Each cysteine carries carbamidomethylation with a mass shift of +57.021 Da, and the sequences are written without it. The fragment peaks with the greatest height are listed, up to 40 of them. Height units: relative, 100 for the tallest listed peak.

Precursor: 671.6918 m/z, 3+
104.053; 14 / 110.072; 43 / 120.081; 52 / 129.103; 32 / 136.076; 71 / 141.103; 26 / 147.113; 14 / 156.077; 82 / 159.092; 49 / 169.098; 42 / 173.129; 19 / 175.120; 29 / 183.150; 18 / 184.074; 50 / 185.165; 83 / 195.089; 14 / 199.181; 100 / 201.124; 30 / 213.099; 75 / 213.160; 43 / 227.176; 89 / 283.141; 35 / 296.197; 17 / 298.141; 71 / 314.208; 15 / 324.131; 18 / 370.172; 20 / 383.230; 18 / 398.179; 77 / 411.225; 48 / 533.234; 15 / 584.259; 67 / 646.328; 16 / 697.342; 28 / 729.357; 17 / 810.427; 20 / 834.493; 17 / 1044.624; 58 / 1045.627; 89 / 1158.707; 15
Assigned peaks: y1 at 156.077 | y2 at 213.099 | y4 at 398.179 | y5 at 584.259 | y6 at 697.342 | y7 at 810.427 | b2 at 227.176 | y2-H2O at 195.089 | y3-NH3 at 324.131 | a2 at 199.181 | int PA-CO at 141.103 | int PA at 169.098 | int TV-CO at 173.129 | int VL-CO at 185.165 | int TV at 201.124 | int VL at 213.160 | int PAN at 283.141 | int ITV-H2O at 296.197 | int ITV at 314.208 | int PANS at 370.172 | int PANSY at 533.234 | imm M at 104.053 | imm H at 110.072 | imm Y at 136.076 | imm W at 159.092
Candidates:
- IIMPANSYITVLLWGQGH [0.90]
Modifications: none | Calculated mass: 2012.0554 Da | Intensity explained: 67% | Bonds covered: 7 of 17 | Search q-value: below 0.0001 | Protein match: Ecp2 effector protein domain-containing protein (NCU06912, Q7S3E1) | Position in protein: 191-208 | Neutral mass: 2012.054 Da

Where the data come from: Sample: Neurospora crassa. Sample details: strain: FGSC 2489; genotype: wild type; medium: Vogel's salts, pre-grown on 2% sucrose; treatment: cellobiose; dose: 0.5%; time: 2 minute. Digest: trypsin. The instrument used was Q Exactive.